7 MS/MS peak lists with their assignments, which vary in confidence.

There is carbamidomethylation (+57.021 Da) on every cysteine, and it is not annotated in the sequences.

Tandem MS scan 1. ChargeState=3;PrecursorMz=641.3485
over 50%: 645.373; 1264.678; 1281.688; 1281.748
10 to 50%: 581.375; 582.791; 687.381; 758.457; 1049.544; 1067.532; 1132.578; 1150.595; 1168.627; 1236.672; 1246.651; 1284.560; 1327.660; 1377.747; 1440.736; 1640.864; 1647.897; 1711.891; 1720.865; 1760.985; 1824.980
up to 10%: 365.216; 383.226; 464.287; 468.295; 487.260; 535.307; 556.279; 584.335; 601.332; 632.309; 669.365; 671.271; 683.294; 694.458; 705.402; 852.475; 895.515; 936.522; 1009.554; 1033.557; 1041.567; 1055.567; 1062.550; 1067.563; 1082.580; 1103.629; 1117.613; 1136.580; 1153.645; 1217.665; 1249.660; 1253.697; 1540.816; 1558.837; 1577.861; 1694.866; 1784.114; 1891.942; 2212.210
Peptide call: PLATVICSANHIPM(+15.99)LIR - 95%
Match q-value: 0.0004
Precursor neutral mass: 1921.024 Da
Fragment ions: {"b4-H2O": 365.216, "b4": 383.226, "b5-H2O": 464.287, "y5-CH4SO": 581.375, "b11²⁺": 582.791, "y5": 645.373, "y6-CH4SO": 694.458, "y6": 758.457, "y7": 895.515, "y8": 1009.554, "y10-CH4SO": 1103.629, "y10-NH3": 1150.595, "y11": 1327.660, "y12": 1440.736, "y14": 1640.864, "y15-CH4SO": 1647.897, "y15-NH3": 1694.866, "y15": 1711.891, "y16-CH4SO": 1760.985, "y16": 1824.980}

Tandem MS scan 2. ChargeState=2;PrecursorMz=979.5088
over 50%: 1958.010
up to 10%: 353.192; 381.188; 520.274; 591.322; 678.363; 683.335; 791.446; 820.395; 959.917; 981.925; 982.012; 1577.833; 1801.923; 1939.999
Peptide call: GVSHPLSISIFHYGTSQK - 90%
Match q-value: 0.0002
Precursor neutral mass: 1957.003 Da
Fragment ions: {"a4": 353.192, "b4": 381.188, "y5": 520.274, "b6": 591.322, "b7": 678.363, "y6": 683.335, "b8": 791.446, "y7": 820.395, "y14": 1577.833, "y16": 1801.923, "parent": 1958.010}

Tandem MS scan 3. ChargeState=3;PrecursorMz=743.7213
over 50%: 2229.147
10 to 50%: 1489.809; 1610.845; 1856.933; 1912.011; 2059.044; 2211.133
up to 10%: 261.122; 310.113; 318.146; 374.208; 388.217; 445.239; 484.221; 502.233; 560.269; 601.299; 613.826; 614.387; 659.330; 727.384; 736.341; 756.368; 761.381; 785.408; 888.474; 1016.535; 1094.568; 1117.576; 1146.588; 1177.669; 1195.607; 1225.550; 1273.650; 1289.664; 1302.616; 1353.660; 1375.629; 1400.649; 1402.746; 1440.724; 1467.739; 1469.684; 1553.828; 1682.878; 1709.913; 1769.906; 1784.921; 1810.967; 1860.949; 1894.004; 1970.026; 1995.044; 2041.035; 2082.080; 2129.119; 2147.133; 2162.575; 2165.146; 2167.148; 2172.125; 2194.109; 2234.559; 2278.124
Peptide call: GLM(+15.99)TTVHAITATQKTVDGPSGK - 99%
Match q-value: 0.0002
Precursor neutral mass: 2228.142 Da
Fragment ions: {"b3": 318.146, "y4": 388.217, "y5": 445.239, "b5-H2O": 502.233, "y6": 560.269, "b6-H2O": 601.299, "y7": 659.330, "b7": 756.368, "y9": 888.474, "y10": 1016.535, "b11-H2O": 1094.568, "y11": 1117.576, "b12-H2O": 1195.607, "y13": 1289.664, "y14": 1402.746, "y16": 1610.845, "y17": 1709.913, "b17": 1784.921, "y18": 1810.967, "y19-H2O": 1894.004, "y19": 1912.011, "y20-CH4SO": 1995.044, "y20-H2O": 2041.035, "y20": 2059.044, "y21": 2172.125, "parent": 2229.147}

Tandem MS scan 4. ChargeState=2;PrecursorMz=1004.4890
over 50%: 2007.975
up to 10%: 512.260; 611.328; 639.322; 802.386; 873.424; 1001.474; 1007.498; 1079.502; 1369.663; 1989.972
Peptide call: LW(+31.99)AHVYAGAPVSSPEYTK - 35%
Precursor neutral mass: 2006.963 Da
Fragment ions: {"a5": 611.328, "b5": 639.322, "b6": 802.386, "b7": 873.424, "b9": 1001.474, "y9": 1007.498, "y13": 1369.663, "parent": 2007.975}

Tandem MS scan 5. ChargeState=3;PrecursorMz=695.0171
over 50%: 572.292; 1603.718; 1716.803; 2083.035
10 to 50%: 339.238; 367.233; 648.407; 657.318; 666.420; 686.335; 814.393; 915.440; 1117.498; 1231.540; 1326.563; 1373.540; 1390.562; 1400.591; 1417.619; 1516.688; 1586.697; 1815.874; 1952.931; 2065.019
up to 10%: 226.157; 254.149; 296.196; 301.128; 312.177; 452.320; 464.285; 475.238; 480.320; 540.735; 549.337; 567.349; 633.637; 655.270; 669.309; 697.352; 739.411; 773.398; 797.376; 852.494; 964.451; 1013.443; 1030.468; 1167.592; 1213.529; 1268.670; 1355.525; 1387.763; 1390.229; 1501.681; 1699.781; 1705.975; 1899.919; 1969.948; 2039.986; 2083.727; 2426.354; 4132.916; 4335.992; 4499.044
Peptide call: LAT(-18.01)VISVWNSDTQNPYHR - 85%
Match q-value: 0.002
Precursor neutral mass: 2082.029 Da
Fragment ions: {"int AT(-18.01)V": 254.149, "int T(-18.01)VI": 296.196, "int WN": 301.128, "y2": 312.177, "a4": 339.238, "b4": 367.233, "a5": 452.320, "y3": 475.238, "b5": 480.320, "b6-H2O": 549.337, "b6": 567.349, "y4": 572.292, "y16³⁺": 633.637, "b7-H2O": 648.407, "y17³⁺": 657.318, "b7": 666.420, "y5-NH3": 669.309, "y5": 686.335, "y6": 814.393, "b8": 852.494, "y7": 915.440, "y8-NH3": 1013.443, "y8": 1030.468, "y9": 1117.498, "y10-H2O": 1213.529, "y10": 1231.540, "y11-NH3": 1400.591, "y11": 1417.619, "y12": 1516.688, "y13-NH3": 1586.697, "y13": 1603.718, "y14-NH3": 1699.781, "y14": 1716.803, "y15": 1815.874, "y17-NH3": 1952.931, "y17": 1969.948, "parent": 2083.035}

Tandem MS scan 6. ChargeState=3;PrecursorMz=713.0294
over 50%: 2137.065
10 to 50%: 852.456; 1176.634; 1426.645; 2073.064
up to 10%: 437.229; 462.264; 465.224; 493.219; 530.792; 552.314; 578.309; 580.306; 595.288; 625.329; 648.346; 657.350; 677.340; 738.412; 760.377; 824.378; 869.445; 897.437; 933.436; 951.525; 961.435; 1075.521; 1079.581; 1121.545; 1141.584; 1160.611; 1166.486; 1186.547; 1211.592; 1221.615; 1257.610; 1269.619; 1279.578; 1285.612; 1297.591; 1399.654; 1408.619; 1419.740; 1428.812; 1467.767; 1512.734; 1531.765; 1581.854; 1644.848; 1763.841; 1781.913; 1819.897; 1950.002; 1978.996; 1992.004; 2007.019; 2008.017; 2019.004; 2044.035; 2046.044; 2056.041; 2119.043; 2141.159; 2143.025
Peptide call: unknown
Precursor neutral mass: 2136.066 Da

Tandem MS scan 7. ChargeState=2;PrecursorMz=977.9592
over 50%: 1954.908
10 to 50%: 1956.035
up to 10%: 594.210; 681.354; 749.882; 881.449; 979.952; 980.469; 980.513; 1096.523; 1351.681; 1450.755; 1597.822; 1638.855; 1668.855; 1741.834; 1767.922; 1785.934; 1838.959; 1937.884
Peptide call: DYNNSPFHVSQCFVLK - 60%
Precursor neutral mass: 1953.904 Da
Fragment ions: {"b5": 594.210, "y11²⁺": 681.354, "y7": 881.449, "y8": 980.513, "parent": 1954.908}

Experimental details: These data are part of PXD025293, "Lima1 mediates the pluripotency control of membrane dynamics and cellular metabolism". The sample was taken from Mus musculus. Digest: trypsin. MS used: timsTOF Pro. Fragment m/z values are singly charged equivalents where a charge could be assigned, and as recorded otherwise.